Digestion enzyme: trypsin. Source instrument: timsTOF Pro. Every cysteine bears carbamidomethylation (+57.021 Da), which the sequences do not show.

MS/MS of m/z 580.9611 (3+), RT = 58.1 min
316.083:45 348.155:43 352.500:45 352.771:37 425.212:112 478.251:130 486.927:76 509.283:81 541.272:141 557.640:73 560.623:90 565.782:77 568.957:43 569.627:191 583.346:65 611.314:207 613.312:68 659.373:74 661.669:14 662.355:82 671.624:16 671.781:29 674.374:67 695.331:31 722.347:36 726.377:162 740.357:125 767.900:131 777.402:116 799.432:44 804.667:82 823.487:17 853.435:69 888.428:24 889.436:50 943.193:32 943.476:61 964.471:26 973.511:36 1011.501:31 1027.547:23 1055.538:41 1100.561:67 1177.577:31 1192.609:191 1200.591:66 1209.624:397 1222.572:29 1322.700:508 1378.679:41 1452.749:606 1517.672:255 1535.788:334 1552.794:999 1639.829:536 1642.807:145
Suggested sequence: TSTELAREIESVYSR
Estimated confidence: secure, 99%
Modifications: none
Theoretical neutral mass: 1739.8690 Da
Matched intensity: 56%
Bond coverage: 9 of 14
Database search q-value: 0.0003
Stretches of unproven order: A6-E8, S11-V12, Y13-R15
Peak annotations:
* 425.212 = y3
* 565.782 = b10 2+
* 611.314 = y5
* 722.347 = y6-H2O
* 726.377 = y12 2+
* 740.357 = y6
* 767.900 = y13-H2O 2+
* 853.435 = y7
* 888.428 = b8
* 964.471 = y8-H2O
* 1192.609 = y10-NH3
* 1200.591 = b11-NH3
* 1209.624 = y10
* 1322.700 = y11
* 1535.788 = y13-NH3
* 1552.794 = y13
* 1639.829 = y14